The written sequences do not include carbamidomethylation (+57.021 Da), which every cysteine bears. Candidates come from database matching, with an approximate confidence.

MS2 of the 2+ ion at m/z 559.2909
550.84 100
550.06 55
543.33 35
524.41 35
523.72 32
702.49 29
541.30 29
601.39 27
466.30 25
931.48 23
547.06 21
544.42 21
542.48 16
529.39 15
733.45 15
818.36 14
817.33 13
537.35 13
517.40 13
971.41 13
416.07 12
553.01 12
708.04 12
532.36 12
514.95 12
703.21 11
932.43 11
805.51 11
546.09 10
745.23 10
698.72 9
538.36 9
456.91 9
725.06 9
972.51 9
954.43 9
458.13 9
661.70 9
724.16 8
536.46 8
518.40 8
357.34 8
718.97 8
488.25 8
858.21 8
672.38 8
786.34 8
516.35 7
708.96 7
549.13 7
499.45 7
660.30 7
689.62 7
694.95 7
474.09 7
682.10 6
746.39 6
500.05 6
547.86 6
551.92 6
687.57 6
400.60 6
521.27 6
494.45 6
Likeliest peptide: DANDTIDLLK
Estimated confidence: 99%
PTMs: none
Molecular formula: C47H80N12O19
Calculated monoisotopic mass: 1116.5663 Da
Precursor error: +0.9 ppm
Protein: Uncharacterized protein (KP509_07G060600, A0A8T2UFC9)
Measured neutral mass: 1116.567 Da
Stretches of unproven order: D1-A2
Assignments:
416.07  b4
466.30  y8(2+)
488.25  y4
500.05  b5-17
550.06  prec-18(2+)
601.39  y5
702.49  y6
745.23  b7
817.33  y7
858.21  b8
931.48  y8
932.43  y8 iso1
954.43  b9-17
971.41  b9
972.51  b9 iso1

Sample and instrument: The sample was taken from Ceratopteris richardii. Experimental condition: run type: fraction series; material: frond extract; extract: native extract, size exclusion chromatography. Protease for the digest: trypsin. Mass spectrometer: Orbitrap Fusion. Fragments were measured at unit resolution, so match them within 0.5 m/z.